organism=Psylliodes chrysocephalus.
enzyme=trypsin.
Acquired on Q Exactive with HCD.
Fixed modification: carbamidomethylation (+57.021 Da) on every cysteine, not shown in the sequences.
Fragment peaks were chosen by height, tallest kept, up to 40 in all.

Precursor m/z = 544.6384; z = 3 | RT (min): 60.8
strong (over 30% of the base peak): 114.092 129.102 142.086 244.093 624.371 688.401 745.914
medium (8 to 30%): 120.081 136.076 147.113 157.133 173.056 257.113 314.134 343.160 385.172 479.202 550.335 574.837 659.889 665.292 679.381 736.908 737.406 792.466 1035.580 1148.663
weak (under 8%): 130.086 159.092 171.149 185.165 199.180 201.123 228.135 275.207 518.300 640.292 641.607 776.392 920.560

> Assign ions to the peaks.
147.113: y_1, 275.207: y_2, 550.335: y_5, 679.381: y_6, 792.466: y_7, 920.560: y_8, 1035.580: y_9, 518.300: y_9++, 1148.663: y_10, 574.837: y_10++, 624.371: y_11++, 659.889: y_12++, 688.401: y_13++, 745.914: y_14++, 142.086: b_1, 257.113: b_2, 314.134: b_3, 385.172: b_4, 129.102: y_1-H2O, 130.086: y_1-NH3, 736.908: y_14-H2O++, 737.406: y_14-NH3++, 114.092: a_1, 173.056: int(DG), 228.135: int(GAV), 244.093: int(DGA), 343.160: int(DGAV), 120.081: F immonium

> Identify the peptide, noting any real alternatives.
1. [Acetyl]-VDGAVLDKLEAGFKK 0.99

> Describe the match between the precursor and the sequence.
From the calculated m/z, 544.6383, an error of +0.2 ppm follows.

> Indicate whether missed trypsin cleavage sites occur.
2 in total, after K8 and K14.

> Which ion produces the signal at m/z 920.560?
What appears at m/z 920.560 is y_8, namely the last 8 residues (KLEAGFKK), charge 1+.

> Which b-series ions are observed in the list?
b1, b2, b3 and b4.